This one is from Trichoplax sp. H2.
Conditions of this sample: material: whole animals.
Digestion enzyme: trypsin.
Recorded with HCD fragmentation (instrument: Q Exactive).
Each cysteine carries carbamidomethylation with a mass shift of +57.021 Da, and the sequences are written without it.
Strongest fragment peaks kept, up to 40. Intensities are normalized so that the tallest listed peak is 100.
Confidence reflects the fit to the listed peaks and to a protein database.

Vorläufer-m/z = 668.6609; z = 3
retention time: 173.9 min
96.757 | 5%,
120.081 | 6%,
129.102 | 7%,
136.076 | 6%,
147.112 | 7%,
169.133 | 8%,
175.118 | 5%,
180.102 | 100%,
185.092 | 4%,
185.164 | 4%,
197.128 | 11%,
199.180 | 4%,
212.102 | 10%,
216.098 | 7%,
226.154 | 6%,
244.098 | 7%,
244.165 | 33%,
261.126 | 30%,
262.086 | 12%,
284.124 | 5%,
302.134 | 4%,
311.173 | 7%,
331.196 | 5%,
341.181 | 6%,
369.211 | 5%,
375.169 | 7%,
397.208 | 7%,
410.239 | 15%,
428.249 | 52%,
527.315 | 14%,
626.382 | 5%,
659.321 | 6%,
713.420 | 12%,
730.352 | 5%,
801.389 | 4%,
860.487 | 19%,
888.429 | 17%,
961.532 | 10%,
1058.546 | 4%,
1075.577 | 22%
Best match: ETALLYDPNVSAANNQQR
Estimated confidence: probable, 90%
Formula: C84H134N26O31; Calculated monoisotopic mass: 2002.9708 Da; Protein: Aminopeptidase (TRIADDRAFT_20166, B3RHX4); Position in protein: 313-330; Neutral mass: 2002.961 Da
Labelled peaks: 136.08: imm(Y); 175.12: y1; 284.12: b3-H2O; 302.13: b3; 397.21: b4-H2O; 659.32: y5; 730.35: y6; 801.39: y7; 888.43: y8
Likely interfering peptide: IM(ox)NTFSVVPSPK, 2+, precursor 668.35. Ions: 147.11: y1; 244.17: y2; 261.13: b2; 331.20: y3; 375.17: b3; 428.25: y4; 527.32: y5; 626.38: y6; 713.42: y7; 860.49: y8; 961.53: y9; 1075.58: y10